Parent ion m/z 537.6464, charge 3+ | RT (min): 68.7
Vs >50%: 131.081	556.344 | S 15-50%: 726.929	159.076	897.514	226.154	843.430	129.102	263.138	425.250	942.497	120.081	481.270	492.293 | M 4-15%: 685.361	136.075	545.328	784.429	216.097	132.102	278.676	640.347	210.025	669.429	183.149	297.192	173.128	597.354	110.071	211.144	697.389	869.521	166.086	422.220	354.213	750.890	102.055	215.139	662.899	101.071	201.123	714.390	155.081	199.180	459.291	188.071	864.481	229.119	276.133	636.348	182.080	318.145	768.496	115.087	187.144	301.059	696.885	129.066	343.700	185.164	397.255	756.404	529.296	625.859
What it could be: {"SAGATRAVEVLPKAGAL": "99%"}
Chemical formula: C70H123N21O22; Explained intensity: 58%; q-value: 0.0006; Protein match: Gelsolin (GSN, P06396); Residues: 572-588; Protein's organism: Homo sapiens; Residues the ladder does not order: S1-A2, T5-V8, K13-A16
Assignments: {"y1 +L": 132.10, "y5": 459.29, "y6 +P": 556.34, "y6++": 278.68, "y7 +L": 669.43, "y8 +V": 768.50, "y13++": 662.90, "y15++ +GA": 726.93, "b2 +SA": 159.08, "b3 +G": 216.10, "b8": 714.39, "b9 +E": 843.43, "b9++": 422.22, "b10 +V": 942.50, "a2": 131.08, "internal AG-CO": 101.07, "internal AG": 129.07, "internal LP-CO": 183.15, "internal VE-CO": 201.12, "internal LP": 211.14, "internal PK": 226.15, "internal VE": 229.12, "internal PKA": 297.19, "internal PKAG": 354.21, "internal PKAGA": 425.25, "imm E": 102.06}

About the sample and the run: This sample is of Homo sapiens origin. Sample conditions: material: prefrontal cortex, sarkosyl-insoluble filament extract; clinical group: FTLD-TDP type C; extract: sarkosyl-insoluble, chymotrypsin digest; fraction: 4. The digestion used chymotrypsin. Instrument: Q Exactive Plus (fragmentation by HCD).